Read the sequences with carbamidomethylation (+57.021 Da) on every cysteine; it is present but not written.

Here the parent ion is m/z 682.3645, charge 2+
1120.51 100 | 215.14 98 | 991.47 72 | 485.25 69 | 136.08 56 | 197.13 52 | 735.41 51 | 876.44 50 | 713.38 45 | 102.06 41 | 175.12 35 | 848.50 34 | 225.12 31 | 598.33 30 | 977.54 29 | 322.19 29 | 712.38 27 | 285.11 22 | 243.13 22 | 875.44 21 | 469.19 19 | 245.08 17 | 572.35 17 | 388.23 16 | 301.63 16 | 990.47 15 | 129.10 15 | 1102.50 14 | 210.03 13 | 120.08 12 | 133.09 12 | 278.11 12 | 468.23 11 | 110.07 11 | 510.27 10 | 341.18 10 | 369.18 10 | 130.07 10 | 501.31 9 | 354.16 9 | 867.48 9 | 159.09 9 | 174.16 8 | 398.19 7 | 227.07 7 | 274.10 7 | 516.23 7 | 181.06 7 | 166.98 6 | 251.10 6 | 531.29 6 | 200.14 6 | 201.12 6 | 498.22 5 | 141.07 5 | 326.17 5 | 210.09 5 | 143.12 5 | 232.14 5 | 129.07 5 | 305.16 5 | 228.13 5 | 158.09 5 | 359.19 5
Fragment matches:
  175.12 y1+
  232.14 y2+
  388.23 y4+
  501.31 y5+
  572.35 y6+
  735.41 y7+
  848.50 y8+
  977.54 y9+
  274.10 b3+
  516.23 b5+
  158.09 y1-NH3+
  369.18 b4-H2O+
  498.22 b5-H2O+
  102.06 a1+
  136.08 Imm-Y
Peptide: ESGLEIYAIGVGR
Probability correct: 99%
Lower-ranked matches: none found
Modified residues: none
Share of listed intensity explained: 25%
Backbone bonds with an ion: 9 of 12

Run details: The sample was obtained from Xenopus laevis. The sample: material: calvaria bone (frontoparietal); time: stage NF60 (metamorphic tadpole). The peptides come from proteins digested with trypsin. The mass spectrometer used for acquisition was Q Exactive HF-X. Charge deconvolution was applied to those fragments whose charge was readable.